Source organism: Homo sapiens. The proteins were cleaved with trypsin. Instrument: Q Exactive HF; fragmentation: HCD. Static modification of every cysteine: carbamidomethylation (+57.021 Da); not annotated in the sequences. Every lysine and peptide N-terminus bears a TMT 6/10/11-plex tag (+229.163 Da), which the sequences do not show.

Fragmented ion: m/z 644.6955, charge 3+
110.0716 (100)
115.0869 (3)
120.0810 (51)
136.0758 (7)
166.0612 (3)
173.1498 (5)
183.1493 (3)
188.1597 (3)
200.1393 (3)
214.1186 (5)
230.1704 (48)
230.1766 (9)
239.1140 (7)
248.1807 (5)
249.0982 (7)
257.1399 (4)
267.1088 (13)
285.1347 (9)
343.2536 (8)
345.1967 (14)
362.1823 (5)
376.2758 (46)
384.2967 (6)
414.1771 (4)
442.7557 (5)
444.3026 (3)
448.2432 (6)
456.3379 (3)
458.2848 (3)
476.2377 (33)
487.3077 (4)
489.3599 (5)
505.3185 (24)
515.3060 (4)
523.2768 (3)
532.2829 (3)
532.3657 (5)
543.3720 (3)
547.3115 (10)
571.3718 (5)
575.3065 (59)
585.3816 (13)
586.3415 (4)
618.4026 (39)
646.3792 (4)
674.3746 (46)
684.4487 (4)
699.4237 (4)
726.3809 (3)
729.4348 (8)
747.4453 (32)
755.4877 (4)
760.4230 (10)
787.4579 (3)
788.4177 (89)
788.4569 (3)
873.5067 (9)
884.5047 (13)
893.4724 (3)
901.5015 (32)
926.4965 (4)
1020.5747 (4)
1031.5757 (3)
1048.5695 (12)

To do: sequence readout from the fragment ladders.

Precursor m/z 644.6955, charge 3+, neutral mass 1931.065 Da.

y ladder as read from the C-terminus, with water plus a proton (19.018) as the base:
y1 376.2758: +357.2580 = K(+229.16)
y2 505.3185: +129.0427 = E
y3 618.4026: +113.0841 = L/I
y4 747.4453: +129.0427 = E
y5 884.5047: +137.0594 = H
y6 1031.5757: +147.0710 = F
Mass difference, last y ion to MH+: 900.50 = a stretch that the mass alone does not identify

b-ion ladder, read starting at the N-terminus, from a single proton (1.007):
b1 345.1967: +344.1894 = D with the terminal +229.16
b2 476.2377: +131.0410 = M
b3 575.3065: +99.0688 = V
b4 674.3746: +99.0681 = V
b5 788.4177: +114.0431 = N
b6 901.5015: +113.0838 = L/I
b7 1048.5695: +147.0680 = F

With a calculated mass of 1931.059 Da, DMVVNLFHELEK is the matched peptide. The ladders do not distinguish L from I.

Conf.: 0.99
Peak assignments: y1 +K = 376.2758; y2 +E = 505.3185; y3 +L = 618.4026; y4 +E = 747.4453; y5 +H = 884.5047; y5^2 = 442.7557; y6 +F = 1031.5757; b1 +D = 345.1967; b2 +M = 476.2377; b3 +V = 575.3065; b4 +V = 674.3746; b5 +N = 788.4177; b6 +L = 901.5015; b7 +F = 1048.5695; y2-H2O = 487.3077; y4-H2O = 729.4348; a2 = 448.2432; a3 = 547.3115; a4 = 646.3792; a5 = 760.4230; a6 = 873.5067; a7 = 1020.5747; int. VN = 214.1186; int. HE-CO = 239.1140; int. HE-H2O = 249.0982; int. FH-CO = 257.1399; int. HE = 267.1088; int. FH = 285.1347; int. FHE = 414.1771; imm. H = 110.0716; imm. F = 120.0810; intact tag = 230.1704